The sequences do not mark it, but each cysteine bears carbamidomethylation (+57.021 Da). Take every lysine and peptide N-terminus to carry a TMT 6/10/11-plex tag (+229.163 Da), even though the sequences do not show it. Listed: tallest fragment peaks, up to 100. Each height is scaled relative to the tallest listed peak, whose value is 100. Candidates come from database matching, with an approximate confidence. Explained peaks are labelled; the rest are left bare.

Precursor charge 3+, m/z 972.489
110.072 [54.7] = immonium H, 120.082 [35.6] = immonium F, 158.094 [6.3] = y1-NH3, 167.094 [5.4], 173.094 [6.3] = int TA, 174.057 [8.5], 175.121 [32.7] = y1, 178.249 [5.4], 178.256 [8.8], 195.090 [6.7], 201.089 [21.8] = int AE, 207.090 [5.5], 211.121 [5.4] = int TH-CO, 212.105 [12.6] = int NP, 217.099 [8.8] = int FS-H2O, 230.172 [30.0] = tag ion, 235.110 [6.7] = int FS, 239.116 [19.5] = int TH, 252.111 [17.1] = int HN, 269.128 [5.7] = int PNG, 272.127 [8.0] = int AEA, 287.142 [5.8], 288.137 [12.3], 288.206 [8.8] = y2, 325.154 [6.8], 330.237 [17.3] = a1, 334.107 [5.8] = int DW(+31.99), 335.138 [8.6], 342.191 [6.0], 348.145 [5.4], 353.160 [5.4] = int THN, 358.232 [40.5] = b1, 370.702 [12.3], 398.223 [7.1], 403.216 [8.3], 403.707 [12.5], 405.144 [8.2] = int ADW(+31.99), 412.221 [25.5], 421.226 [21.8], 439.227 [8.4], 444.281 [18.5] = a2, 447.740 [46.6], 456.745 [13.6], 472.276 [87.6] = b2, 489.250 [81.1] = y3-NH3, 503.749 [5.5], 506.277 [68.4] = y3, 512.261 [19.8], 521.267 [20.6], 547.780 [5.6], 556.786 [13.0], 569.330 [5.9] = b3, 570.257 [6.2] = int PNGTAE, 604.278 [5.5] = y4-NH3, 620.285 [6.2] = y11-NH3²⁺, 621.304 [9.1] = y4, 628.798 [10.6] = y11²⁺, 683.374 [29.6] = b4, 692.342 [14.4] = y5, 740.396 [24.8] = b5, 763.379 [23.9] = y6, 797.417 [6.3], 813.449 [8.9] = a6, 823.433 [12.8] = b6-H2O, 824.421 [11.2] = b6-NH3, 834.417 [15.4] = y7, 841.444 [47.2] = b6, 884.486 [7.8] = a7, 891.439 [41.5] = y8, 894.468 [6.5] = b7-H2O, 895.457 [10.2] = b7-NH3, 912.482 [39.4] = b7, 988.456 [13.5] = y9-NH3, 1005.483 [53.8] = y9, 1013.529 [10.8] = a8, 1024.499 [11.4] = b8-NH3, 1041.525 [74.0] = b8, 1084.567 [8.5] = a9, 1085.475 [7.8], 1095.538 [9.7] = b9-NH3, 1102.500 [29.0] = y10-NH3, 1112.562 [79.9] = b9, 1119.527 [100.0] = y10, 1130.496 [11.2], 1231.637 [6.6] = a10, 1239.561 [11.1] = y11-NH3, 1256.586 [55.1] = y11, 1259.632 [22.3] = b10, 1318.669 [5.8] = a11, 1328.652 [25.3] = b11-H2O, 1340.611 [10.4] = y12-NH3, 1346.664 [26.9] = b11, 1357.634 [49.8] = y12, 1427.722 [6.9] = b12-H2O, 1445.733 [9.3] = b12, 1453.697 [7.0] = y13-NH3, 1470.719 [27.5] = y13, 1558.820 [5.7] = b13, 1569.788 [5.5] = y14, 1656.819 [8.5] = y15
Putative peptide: QNPNGTAEAFSVLTHNNGAAADW(+31.99)LR
Assignment confidence: fairly high, 90%
PTMs: dioxidation on W23
Chemical formula: C122[13C]4H192N37[15N]O42
Calculated monoisotopic mass: 2914.4161 Da
Explained intensity: 83%
Bonds covered: 24 of 24
Source protein: Urocanate reductase (Dhaf_3960, B8FSI5)
Residues: 219-243

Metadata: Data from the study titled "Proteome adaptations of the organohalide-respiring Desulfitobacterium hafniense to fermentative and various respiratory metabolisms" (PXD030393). The biological source of the sample is Desulfitobacterium hafniense DCB-2. Recorded for this sample: strain: DCB-2; material: cells; extract: OFF-Gel peptide fraction; fraction: 05. The sample was digested using trypsin. The instrument was Orbitrap Fusion Lumos, and the fragmentation method was HCD.